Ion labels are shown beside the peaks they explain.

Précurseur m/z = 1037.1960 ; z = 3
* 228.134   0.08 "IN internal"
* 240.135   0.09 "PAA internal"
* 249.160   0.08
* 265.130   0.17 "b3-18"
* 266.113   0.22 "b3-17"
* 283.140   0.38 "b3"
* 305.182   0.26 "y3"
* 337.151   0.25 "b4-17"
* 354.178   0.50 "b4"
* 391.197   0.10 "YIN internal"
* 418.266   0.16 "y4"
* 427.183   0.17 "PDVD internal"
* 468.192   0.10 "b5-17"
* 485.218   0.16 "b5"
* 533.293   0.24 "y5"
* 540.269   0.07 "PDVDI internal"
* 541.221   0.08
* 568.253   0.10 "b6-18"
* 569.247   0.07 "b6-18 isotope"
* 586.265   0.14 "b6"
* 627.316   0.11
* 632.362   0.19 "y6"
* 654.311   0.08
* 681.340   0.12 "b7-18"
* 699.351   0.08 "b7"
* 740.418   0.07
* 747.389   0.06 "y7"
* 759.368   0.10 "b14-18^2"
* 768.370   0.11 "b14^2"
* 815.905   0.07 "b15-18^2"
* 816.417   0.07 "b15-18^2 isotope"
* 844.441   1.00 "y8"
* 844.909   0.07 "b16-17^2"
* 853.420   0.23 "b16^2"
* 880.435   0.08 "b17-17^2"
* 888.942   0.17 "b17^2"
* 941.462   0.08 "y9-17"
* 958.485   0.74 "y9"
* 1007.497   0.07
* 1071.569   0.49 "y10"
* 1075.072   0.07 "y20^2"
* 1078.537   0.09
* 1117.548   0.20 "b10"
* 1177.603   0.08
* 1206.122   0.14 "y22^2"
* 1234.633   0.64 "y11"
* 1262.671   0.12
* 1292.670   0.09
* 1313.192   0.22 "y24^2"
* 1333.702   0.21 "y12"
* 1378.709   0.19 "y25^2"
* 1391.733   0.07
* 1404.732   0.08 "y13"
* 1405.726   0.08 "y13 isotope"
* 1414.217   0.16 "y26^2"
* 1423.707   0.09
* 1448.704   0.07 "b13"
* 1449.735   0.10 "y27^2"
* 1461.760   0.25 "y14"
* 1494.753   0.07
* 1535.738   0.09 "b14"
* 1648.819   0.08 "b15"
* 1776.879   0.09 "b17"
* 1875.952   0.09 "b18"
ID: NPAAMTLFDRPSFSIGAVYINPDVDITGK
Assignment confidence: high
Organism: Photorhabdus laumondii
Measured neutral mass: 3108.566 Da
Stretches of unproven order: N1-P2, F8-D9, P11-F13, T27-K29

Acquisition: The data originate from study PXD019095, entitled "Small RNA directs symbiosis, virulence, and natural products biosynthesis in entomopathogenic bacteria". Species of origin: Photorhabdus laumondii. The sample was digested using trypsin. Instrument used: Q Exactive.